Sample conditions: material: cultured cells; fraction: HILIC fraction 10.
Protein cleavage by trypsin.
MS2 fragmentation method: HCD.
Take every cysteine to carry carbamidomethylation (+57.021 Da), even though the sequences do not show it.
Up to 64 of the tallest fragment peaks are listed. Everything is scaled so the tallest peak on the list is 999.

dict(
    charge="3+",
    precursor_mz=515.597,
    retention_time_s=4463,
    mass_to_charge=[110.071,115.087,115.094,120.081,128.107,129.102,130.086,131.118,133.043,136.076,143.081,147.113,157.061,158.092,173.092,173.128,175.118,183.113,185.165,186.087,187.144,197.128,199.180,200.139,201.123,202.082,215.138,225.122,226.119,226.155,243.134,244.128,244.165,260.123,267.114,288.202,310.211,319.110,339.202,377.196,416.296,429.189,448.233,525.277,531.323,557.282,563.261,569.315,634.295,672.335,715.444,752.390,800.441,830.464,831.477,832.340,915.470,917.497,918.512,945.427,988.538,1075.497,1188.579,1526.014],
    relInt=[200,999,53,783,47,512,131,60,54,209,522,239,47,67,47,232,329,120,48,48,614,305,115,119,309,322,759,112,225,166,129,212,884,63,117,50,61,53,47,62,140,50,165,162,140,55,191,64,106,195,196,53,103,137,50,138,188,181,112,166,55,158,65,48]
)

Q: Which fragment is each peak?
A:
m/z 147.113: y1 +K
m/z 244.165: y2 +P
m/z 525.277: y5 +SGH
m/z 800.441: y7 +KF
m/z 915.470: y8 +D
m/z 1075.497: y9 +C
m/z 1188.579: y10 +L
m/z 143.081: b1 +[Carbamyl]-V
m/z 244.128: b2 +T
m/z 129.102: y1-H2O
m/z 130.086: y1-NH3
m/z 226.155: y2-H2O
m/z 226.119: b2-H2O
m/z 339.202: b3-H2O
m/z 115.087: a1
m/z 187.144: int. TI-CO
m/z 197.128: int. TI-H2O
m/z 215.138: int. TI
m/z 429.189: int. FSGH
m/z 110.071: immonium H
m/z 120.081: immonium F
m/z 133.043: immonium C(cam)

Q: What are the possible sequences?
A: [Carbamyl]-VTILCDKFSGHPK (confidence 90%)